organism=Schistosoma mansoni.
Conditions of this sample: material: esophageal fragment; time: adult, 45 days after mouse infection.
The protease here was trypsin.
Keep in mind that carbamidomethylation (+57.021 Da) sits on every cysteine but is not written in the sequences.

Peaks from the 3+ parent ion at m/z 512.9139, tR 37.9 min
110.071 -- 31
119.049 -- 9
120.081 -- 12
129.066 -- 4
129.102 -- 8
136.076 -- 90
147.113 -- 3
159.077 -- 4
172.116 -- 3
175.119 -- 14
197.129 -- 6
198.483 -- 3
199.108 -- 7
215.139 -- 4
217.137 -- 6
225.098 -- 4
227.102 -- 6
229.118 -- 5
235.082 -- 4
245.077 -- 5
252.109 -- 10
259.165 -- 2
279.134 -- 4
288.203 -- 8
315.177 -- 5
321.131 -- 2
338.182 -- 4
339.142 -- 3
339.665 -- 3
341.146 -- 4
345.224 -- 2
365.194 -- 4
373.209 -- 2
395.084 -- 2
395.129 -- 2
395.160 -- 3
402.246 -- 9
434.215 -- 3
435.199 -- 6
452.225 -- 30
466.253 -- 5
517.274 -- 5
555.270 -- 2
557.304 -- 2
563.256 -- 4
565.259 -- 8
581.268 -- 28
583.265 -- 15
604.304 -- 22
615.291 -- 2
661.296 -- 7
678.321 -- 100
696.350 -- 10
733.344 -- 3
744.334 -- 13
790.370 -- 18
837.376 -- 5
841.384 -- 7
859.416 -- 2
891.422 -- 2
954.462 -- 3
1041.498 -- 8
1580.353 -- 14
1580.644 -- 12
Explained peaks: 175.12 is y1, 338.18 is y2, 452.23 is y3, 581.27 is y4, 678.32 is y5, 339.67 is y5²⁺, 841.38 is y6, 954.46 is y7, 1041.50 is y8, 583.27 is b5, 696.35 is b6, 859.42 is b7, 434.22 is y3-H2O, 435.20 is y3-NH3, 563.26 is y4-H2O, 661.30 is y5-NH3, 565.26 is b5-H2O, 217.14 is a2, 555.27 is a5, 199.11 is int PE-CO, 225.10 is int HS, 227.10 is int PE, 252.11 is int NH, 321.13 is int NHS-H2O, 339.14 is int NHS, 341.15 is int PEN, 365.19 is int LNH, 110.07 is imm. H, 136.08 is imm. Y
Possible peptides:
  MLNHSLYPENYR, very strong, 99%
Mods: none
Formula: C68H101N19O20S
Calculated monoisotopic mass: 1535.7191 Da
Mass error: +0.5 ppm
Matched intensity: 67%
Bond coverage: 8 of 11
Source protein: Nuclear transport factor 2 (Q15ES0)
Stretches of unproven order: M1-H4